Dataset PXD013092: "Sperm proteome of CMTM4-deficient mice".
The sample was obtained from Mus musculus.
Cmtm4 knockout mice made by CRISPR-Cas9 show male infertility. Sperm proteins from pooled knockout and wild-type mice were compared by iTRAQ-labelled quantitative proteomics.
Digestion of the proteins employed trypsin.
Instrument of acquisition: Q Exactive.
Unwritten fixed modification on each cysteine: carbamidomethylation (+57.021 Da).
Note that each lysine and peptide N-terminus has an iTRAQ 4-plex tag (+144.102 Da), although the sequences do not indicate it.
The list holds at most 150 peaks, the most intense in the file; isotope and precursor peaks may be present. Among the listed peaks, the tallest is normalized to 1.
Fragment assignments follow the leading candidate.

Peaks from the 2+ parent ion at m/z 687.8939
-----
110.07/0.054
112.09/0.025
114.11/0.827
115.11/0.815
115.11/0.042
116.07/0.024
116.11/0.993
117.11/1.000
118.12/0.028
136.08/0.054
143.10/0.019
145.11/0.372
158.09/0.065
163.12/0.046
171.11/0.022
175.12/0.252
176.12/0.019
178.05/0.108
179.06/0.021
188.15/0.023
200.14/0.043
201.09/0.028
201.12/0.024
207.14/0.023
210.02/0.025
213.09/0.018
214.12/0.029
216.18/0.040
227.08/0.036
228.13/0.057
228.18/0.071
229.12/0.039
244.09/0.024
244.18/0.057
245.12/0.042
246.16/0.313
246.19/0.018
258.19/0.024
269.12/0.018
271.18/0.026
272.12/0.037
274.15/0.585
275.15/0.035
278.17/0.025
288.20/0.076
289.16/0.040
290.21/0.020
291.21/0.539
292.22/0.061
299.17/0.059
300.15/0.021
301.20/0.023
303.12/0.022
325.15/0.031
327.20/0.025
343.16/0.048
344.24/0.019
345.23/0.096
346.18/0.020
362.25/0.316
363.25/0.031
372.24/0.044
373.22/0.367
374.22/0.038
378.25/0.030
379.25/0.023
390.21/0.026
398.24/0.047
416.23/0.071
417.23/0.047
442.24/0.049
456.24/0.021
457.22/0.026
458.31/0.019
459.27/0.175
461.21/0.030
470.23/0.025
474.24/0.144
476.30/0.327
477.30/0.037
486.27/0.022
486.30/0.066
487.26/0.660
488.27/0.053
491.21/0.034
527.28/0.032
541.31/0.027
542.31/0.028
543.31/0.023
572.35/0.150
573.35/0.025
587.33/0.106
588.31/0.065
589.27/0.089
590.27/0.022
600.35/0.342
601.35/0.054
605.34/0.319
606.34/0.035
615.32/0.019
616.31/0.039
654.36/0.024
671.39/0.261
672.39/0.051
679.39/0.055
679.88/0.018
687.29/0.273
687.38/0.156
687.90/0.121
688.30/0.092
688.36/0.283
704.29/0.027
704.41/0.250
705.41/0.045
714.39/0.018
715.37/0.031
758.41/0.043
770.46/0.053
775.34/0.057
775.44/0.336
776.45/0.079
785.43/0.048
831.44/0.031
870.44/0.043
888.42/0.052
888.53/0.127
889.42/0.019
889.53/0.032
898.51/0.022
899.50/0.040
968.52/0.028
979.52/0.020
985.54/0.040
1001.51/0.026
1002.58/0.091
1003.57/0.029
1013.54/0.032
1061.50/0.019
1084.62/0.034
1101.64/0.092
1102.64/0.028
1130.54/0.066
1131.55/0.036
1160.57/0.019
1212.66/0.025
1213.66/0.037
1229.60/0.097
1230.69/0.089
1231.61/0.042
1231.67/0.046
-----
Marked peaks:
114.11 → reporter
115.11 → reporter
115.11 → reporter
116.11 → reporter
117.11 → reporter
118.12 → reporter isotope
145.11 → cleaved tag
171.11 → internal AV
200.14 → internal NL-CO
201.12 → internal VE-CO
214.12 → internal VN
228.13 → internal NL
229.12 → internal VE
244.09 → internal EN
246.16 → a1
274.15 → b1
275.15 → b1 isotope
291.21 → y1
292.22 → y1 isotope
299.17 → internal NLA
300.15 → internal AVE
325.15 → internal VEN-H2O
327.20 → internal VNL
343.16 → internal VEN
344.24 → y2-H2O
345.23 → a2
362.25 → y2
363.25 → y2 isotope
373.22 → b2
374.22 → b2 isotope
398.24 → internal VNLA
459.27 → a3
470.23 → b3-NH3
476.30 → y3
477.30 → y3 isotope
487.26 → b3
488.27 → b3 isotope
572.35 → a4
573.35 → a4 isotope
587.33 → y4-H2O
588.31 → y4-NH3
600.35 → b4
601.35 → b4 isotope
605.34 → y4
606.34 → y4 isotope
654.36 → b5-NH3
671.39 → b5
672.39 → b5 isotope
679.39 → prec-NH3++
679.88 → prec-NH3++ isotope
704.41 → y5
705.41 → y5 isotope
758.41 → y6-NH3
770.46 → b6
775.44 → y6
776.45 → y6 isotope
888.53 → y7
889.53 → y7 isotope
899.50 → b7
985.54 → y8-NH3
1002.58 → y8
1013.54 → b8
1084.62 → y9-NH3
1101.64 → y9
1102.64 → y9 isotope
Sequence: EVNLAVENAK
Estimated confidence: 99%
Other contenders: none
Calculated monoisotopic mass: 1373.7758 Da; Bonds covered: 9 of 9; Protein: 4-trimethylaminobutyraldehyde dehydrogenase (Aldh9a1, Q9JLJ2); Protein positions: 50-59; Protein's organism: Mus musculus; Measured neutral mass: 1373.773 Da; Order taken from the database: none